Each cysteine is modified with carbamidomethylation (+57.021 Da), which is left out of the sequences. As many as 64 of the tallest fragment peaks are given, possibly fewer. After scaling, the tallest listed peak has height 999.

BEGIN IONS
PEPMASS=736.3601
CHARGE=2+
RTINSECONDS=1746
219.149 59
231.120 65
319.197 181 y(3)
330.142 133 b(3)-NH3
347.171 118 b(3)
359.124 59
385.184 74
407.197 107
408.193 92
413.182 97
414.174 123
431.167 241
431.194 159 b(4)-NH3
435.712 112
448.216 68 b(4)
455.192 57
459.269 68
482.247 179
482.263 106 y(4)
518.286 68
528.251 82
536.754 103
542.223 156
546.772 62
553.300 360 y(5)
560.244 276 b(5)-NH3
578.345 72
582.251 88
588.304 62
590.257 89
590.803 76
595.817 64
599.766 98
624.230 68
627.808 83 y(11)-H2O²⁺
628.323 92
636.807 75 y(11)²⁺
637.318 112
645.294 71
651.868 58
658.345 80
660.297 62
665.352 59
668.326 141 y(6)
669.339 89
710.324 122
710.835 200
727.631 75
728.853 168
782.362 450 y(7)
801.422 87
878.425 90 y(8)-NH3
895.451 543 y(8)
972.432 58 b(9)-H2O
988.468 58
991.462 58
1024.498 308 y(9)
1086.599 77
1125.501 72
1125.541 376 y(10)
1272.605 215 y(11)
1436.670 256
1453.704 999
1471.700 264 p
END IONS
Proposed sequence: QAFTELNDAYTAK
How sure: very high, 99%
Modified residues: none; Bonds covered: 9 of 12; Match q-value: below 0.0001; Source protein: Chitooligosaccharide deacetylase (BruAb1_0373, Q57F13); Precursor neutral mass: 1470.706 Da; Stretches of unproven order: Q1-A2, T11-K13

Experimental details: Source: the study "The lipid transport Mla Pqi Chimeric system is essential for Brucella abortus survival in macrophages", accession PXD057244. Sample: Brucella abortus. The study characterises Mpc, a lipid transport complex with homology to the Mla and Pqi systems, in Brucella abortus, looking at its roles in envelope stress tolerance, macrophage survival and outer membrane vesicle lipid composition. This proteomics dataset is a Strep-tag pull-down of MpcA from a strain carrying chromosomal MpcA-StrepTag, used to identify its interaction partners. Recorded for this sample: material: cell lysate; extract: Strep-tag affinity pull-down of MpcA (MagStrep XT beads). Enzyme used for proteolysis: trypsin. Which instrument? timsTOF Pro.